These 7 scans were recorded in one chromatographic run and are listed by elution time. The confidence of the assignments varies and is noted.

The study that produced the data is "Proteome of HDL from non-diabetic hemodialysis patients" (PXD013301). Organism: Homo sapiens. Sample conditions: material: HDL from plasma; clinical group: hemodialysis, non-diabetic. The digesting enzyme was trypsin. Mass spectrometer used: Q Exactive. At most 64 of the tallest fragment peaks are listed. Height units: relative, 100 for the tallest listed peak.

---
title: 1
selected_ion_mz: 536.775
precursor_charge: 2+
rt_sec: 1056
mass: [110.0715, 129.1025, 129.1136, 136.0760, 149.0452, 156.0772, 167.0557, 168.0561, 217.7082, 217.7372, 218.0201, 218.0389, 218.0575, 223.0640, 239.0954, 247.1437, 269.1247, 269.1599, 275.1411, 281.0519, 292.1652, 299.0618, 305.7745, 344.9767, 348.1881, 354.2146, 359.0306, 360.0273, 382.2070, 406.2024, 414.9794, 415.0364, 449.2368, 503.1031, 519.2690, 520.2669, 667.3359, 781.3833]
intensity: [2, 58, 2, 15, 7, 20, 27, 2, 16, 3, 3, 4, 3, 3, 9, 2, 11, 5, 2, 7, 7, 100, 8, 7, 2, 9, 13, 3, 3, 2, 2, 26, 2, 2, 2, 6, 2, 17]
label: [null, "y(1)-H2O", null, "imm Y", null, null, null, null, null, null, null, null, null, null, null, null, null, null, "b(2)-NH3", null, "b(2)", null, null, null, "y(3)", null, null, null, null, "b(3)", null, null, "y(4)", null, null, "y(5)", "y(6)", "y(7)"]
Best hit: YKNFATSNK
Confidence: 90%
Other contenders: nothing close
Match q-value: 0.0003

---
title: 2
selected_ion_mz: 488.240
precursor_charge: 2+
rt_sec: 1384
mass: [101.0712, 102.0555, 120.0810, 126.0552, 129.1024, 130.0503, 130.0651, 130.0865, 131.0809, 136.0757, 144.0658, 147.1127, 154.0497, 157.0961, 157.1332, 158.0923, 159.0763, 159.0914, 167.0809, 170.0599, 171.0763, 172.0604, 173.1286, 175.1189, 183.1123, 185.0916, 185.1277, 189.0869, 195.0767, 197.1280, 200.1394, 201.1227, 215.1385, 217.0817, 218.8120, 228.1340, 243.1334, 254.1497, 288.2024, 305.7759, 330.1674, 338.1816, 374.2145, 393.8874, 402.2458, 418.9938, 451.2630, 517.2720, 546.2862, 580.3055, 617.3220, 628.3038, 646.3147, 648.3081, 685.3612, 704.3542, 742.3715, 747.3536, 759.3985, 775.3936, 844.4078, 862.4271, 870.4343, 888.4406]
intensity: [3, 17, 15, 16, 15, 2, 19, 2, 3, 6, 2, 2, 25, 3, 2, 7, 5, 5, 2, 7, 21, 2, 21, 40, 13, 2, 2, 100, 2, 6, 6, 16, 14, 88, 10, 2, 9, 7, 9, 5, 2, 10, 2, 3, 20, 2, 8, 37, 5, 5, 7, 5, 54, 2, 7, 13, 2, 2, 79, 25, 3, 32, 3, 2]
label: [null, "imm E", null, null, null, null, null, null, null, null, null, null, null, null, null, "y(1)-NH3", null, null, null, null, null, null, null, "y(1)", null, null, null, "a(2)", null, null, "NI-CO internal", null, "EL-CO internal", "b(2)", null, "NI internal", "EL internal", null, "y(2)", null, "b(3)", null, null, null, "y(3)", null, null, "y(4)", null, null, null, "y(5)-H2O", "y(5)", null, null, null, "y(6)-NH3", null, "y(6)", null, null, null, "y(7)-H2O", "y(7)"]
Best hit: SELEDNIR
Confidence: 99%
Other contenders: nothing close
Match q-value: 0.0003
Apparently also in the isolation window: ISASAEELR, charge 2, m/z 488.26; its peaks: 201.1227 -> b(2); 546.2862 -> y(4); 617.3220 -> y(5); 704.3542 -> y(6); 775.3936 -> y(7); 862.4271 -> y(8)

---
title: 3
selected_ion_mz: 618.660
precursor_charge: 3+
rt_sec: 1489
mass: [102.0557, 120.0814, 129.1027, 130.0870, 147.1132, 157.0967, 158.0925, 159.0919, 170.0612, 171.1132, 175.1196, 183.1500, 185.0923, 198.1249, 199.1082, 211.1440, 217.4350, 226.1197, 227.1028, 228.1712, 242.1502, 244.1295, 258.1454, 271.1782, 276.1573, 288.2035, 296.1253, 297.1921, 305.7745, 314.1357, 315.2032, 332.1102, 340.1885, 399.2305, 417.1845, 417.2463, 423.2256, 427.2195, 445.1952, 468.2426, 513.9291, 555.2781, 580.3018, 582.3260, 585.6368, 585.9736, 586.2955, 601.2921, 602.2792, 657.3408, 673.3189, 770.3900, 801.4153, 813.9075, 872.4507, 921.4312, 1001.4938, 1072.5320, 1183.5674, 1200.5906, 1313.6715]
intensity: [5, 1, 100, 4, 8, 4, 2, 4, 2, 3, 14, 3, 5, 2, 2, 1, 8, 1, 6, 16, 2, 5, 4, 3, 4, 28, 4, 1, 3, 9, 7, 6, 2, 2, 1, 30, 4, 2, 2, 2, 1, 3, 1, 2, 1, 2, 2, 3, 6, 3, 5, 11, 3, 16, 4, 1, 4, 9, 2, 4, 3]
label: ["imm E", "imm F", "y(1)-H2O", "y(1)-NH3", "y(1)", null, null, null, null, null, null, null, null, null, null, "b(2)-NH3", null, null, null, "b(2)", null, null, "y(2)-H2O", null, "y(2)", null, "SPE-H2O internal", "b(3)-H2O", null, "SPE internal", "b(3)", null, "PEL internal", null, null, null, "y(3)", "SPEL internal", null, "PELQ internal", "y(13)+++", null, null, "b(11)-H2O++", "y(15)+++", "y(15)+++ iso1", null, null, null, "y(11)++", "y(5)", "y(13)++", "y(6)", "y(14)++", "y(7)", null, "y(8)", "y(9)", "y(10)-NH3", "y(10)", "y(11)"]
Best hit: VKSPELQAEAKSYFEK
Confidence: 99%
Other contenders: nothing close
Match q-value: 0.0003

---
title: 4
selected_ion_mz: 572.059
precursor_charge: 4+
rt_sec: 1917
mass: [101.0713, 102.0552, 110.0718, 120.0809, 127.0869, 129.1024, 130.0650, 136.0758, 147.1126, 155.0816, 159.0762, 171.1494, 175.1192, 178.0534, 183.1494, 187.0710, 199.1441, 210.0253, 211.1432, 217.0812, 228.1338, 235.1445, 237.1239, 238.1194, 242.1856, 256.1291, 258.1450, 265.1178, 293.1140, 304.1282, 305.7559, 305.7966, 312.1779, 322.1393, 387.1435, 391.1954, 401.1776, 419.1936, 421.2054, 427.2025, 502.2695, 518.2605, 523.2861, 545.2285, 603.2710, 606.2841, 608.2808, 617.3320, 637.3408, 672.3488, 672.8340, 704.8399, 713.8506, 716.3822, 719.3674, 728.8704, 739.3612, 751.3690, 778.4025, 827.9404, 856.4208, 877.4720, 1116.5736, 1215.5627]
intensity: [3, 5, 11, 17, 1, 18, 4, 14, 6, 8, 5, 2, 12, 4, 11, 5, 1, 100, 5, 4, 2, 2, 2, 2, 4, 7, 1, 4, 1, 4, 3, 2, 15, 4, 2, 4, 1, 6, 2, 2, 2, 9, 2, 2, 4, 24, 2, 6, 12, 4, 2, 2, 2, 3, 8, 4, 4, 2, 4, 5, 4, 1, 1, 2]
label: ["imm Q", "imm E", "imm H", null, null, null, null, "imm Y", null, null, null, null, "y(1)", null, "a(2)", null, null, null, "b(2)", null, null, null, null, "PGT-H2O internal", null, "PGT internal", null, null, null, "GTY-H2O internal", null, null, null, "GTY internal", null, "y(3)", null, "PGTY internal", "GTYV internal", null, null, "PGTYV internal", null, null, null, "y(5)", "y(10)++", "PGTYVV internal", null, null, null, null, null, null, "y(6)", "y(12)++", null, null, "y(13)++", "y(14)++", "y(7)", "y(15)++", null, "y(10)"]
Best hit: LPGTYVVVLKEETHLSQSER
Confidence: 99%
Other contenders: nothing close
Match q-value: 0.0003

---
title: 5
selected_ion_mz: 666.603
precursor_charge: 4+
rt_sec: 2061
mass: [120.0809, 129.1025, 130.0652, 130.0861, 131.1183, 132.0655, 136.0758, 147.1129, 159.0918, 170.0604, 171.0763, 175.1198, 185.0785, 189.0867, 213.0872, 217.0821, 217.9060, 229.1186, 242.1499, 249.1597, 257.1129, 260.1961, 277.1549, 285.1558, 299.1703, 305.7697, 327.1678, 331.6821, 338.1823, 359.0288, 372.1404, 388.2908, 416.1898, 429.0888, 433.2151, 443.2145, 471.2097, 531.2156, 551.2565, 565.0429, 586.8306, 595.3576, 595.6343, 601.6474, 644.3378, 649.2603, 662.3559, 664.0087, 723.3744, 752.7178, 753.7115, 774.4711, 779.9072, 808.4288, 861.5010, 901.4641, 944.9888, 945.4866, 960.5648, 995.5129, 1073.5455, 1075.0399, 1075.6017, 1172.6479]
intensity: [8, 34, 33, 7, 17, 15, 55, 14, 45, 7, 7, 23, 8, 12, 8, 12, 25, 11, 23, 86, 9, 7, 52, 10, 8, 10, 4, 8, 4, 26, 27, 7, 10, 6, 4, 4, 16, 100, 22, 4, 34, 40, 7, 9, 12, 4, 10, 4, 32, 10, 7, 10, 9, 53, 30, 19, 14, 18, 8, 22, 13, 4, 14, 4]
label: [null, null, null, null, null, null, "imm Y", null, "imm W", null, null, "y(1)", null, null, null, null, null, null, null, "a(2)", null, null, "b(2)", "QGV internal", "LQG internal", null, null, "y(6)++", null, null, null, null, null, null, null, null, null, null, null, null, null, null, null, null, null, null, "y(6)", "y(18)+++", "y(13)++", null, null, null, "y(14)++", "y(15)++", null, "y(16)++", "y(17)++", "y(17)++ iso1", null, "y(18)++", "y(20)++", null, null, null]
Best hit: YILQGVTSWGLGC[+57.0215]ARPNKPGVYAR
Confidence: 90%
Other contenders: nothing close
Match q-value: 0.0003

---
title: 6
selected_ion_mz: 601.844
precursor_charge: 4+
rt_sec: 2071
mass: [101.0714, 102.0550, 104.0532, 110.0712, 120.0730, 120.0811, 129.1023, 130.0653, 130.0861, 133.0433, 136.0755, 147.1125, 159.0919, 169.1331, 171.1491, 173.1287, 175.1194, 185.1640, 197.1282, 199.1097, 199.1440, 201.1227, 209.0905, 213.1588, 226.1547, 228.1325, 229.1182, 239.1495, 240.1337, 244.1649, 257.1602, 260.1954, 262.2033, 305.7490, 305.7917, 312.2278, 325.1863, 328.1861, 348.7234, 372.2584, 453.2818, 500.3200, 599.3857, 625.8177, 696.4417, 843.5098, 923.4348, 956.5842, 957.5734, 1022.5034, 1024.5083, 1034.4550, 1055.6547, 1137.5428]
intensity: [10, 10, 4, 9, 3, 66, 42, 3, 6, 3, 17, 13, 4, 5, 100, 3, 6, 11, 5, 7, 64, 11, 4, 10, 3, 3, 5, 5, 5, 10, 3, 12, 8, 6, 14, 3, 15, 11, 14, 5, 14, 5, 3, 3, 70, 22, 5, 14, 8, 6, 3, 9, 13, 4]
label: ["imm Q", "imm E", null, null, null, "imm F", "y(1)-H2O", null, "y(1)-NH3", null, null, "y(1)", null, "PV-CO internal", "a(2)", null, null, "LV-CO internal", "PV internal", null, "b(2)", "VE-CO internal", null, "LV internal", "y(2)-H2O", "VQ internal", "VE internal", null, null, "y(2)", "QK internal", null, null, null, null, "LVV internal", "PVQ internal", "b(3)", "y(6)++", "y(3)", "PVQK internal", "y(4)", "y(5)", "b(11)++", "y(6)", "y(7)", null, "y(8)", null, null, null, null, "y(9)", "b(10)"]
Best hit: VVEPPEKDDQLVVLFPVQKPK
Confidence: 99%
Other contenders: nothing close
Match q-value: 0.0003

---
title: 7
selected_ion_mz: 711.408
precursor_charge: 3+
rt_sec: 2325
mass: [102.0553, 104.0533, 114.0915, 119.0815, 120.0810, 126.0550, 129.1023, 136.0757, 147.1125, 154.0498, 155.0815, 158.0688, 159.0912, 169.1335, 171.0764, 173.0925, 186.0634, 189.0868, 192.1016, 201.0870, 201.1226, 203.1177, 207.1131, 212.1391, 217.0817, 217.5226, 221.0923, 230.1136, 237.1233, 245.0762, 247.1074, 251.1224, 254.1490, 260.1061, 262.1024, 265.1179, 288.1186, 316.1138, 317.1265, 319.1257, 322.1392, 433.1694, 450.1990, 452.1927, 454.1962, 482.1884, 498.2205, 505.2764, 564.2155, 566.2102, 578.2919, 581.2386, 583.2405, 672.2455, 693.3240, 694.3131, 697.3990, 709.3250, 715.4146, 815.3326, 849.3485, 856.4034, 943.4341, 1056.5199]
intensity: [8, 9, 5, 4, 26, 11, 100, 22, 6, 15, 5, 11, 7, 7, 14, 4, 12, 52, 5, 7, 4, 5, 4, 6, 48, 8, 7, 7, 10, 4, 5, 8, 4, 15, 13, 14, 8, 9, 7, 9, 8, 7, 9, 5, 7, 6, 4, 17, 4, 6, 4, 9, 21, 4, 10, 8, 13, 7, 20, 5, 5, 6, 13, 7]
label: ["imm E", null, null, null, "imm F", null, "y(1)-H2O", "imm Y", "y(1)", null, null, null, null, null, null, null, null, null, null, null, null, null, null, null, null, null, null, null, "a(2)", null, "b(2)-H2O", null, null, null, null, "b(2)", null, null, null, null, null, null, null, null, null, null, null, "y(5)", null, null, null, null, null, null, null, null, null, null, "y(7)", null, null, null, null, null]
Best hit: YTLNKNSLKIEIPLPFGGK
Confidence: 60%
Other contenders: nothing close